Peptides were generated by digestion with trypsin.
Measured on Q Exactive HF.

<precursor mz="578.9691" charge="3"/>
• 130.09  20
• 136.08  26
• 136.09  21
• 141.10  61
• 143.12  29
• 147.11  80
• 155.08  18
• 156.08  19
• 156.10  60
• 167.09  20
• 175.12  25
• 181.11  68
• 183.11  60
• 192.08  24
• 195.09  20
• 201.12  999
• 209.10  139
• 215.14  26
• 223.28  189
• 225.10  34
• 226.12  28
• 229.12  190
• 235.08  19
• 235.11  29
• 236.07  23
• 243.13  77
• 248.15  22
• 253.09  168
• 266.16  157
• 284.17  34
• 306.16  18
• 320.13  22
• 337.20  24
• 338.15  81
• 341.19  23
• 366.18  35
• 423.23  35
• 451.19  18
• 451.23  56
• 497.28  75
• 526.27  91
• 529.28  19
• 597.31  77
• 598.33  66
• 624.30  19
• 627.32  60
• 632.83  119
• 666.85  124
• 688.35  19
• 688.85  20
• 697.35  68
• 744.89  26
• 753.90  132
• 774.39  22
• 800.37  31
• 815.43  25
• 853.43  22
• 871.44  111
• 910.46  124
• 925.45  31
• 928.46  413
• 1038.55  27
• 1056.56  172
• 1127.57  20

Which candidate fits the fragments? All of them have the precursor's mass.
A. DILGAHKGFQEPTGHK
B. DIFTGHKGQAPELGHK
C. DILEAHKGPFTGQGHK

The answer is C.

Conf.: 0.99
Matched peaks: y1+ +K = 147.11; y2+ +H = 284.17; y3+ +G = 341.19; y5+ +GQ = 526.27; y6+ +T = 627.32; y7+ +F = 774.39; y8+ +P = 871.44; y9+ +G = 928.46; y10+ +K = 1056.56; y11++ +H = 597.31; y12++ +A = 632.83; y13++ +E = 697.35; y14++ +L = 753.90; b2+ +DI = 229.12; y1-NH3+ = 130.09; y2-H2O+ = 266.16; y8-H2O+ = 853.43; y9-H2O+ = 910.46; y10-H2O+ = 1038.55; y13-H2O++ = 688.35; y14-H2O++ = 744.89; b13-H2O++ = 688.85; a2+ = 201.12; int GP = 155.08; int GH-CO = 167.09; int AH-CO = 181.11; int GH = 195.09; int AH = 209.10; int LE-CO = 215.14; int LE = 243.13; int EAH-H2O = 320.13; int AHK = 337.20; int EAH = 338.15; int LEAH = 451.23